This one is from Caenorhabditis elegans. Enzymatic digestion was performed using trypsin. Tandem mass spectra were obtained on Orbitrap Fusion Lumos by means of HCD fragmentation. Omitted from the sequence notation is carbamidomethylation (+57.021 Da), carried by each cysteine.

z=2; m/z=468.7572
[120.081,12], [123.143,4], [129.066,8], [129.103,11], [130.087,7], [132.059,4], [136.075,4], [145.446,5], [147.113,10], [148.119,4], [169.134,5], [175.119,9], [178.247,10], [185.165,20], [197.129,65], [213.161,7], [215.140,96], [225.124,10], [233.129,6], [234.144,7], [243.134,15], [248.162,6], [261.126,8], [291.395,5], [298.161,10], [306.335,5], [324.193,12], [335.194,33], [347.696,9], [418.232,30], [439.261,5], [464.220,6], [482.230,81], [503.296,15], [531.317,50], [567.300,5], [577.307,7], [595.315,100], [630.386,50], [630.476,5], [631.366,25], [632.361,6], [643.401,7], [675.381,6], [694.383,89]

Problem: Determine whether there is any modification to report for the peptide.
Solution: Yes, report oxidation on M5.

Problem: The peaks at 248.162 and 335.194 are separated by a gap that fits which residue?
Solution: The peaks are 87.032 apart, matching serine (S) with residue mass 87.032.

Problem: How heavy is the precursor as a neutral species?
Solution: The neutral mass is 935.500 Da, from (m/z − 1.00728) × 2.

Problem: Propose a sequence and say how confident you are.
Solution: EIVIM[+15.9949]STK - almost certain, 99%

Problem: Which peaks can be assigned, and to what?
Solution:
y1-18 129.103
y1-17 130.087
y1 147.113
int IV-28 185.165
int IV 213.161
a2 215.140
b2-18 225.124
b2 243.134
y2 248.162
int IM[+15.9949] 261.126
y5^2 298.161
b3-18 324.193
y3 335.194
y6^2 347.696
y4-64 418.232
y4-18 464.220
y4 482.230
y5-64 531.317
y5-18 577.307
y5 595.315
y6-64 630.386
y6 694.383

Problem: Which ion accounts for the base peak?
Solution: m/z 595.315 is labelled y5, which refers to the last 5 residues (IMSTK), charge 1+.

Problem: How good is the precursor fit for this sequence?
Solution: The deviation from the calculated m/z of 468.7572 is +0.1 ppm.

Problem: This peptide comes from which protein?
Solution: Putative H/ACA ribonucleoprotein complex subunit 4 (dkc-1, O17919), residues 320 to 327.

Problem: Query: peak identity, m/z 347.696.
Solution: mz=347.696; ion=y6^2; description=the last 6 residues (VIMSTK), charge 2+